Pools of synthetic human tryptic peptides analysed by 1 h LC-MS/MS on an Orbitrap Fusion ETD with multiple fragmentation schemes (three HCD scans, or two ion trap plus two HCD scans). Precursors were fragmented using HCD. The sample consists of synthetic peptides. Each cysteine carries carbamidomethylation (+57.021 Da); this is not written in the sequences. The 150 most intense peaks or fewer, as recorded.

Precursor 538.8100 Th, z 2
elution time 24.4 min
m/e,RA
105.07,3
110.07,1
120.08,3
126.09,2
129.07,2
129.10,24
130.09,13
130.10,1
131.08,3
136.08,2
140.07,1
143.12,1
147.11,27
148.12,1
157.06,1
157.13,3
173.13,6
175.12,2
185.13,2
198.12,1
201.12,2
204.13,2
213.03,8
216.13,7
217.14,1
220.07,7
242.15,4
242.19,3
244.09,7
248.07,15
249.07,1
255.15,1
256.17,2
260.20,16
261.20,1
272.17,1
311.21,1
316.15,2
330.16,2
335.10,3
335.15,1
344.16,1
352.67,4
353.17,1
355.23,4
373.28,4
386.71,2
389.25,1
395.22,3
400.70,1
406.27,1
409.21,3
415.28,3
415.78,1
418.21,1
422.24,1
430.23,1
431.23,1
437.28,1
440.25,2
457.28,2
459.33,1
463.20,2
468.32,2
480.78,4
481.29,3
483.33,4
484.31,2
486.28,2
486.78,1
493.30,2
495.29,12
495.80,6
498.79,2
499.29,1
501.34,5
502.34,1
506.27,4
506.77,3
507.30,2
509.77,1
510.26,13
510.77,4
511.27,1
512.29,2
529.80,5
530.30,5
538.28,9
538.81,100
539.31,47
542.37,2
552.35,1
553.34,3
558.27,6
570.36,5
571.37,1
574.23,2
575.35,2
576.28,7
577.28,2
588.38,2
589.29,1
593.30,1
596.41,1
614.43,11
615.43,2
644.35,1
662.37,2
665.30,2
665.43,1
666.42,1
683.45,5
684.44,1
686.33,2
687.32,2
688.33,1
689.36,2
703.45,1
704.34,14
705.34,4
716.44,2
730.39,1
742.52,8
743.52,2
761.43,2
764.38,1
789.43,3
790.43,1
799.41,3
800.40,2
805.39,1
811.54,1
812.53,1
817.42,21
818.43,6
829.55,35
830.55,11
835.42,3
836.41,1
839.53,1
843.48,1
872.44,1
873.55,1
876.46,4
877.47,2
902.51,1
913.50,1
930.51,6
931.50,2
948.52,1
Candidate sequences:
* SCSKIQILK, probability 99%
Mods: only the fixed ones
Molecular formula: C46H85N13O14S
Monoisotopic mass: 1075.6060 Da
Measured neutral mass: 1075.605 Da
Order taken from the database: none
Matched peaks: 129.10 (y1-H2O), 130.09 (y1-NH3), 130.10 (y1-H2O+i), 147.11 (y1), 148.12 (y1+i), 198.12 (internal SK-H2O), 216.13 (internal SK), 217.14 (internal SK+i), 220.07 (a2), 242.15 (internal IQ), 242.19 (y2-H2O), 248.07 (b2), 249.07 (b2+i), 260.20 (y2), 261.20 (y2+i), 335.10 (b3), 344.16 (b6-NH3²⁺), 352.67 (b6²⁺), 353.17 (b6²⁺+i), 355.23 (internal IQI), 373.28 (y3), 400.70 (b7-NH3²⁺), 406.27 (y7-H2O²⁺), 409.21 (b7²⁺), 415.28 (y7²⁺), 415.78 (y7²⁺+i), 457.28 (internal SKIQ), 463.20 (b4), 468.32 (internal IQIL), 483.33 (y4-H2O), 484.31 (y4-NH3), 486.28 (y8-H2O²⁺), 486.78 (y8-H2O²⁺+i), 495.29 (y8²⁺), 495.80 (y8²⁺+i), 501.34 (y4), 502.34 (y4+i), 529.80 (precursor-H2O²⁺), 530.30 (precursor-NH3²⁺), 538.81 (precursor²⁺), 539.31 (precursor²⁺+i), 558.27 (b5-H2O), 576.28 (b5), 577.28 (b5+i), 614.43 (y5), 615.43 (y5+i), 686.33 (b6-H2O), 704.34 (b6), 705.34 (b6+i), 742.52 (y6), 789.43 (a7), 790.43 (a7+i), 799.41 (b7-H2O), 800.40 (b7-NH3), 811.54 (y7-H2O), 812.53 (y7-NH3), 817.42 (b7), 818.43 (b7+i), 829.55 (y7), 830.55 (y7+i), 902.51 (a8), 930.51 (b8), 931.50 (b8+i)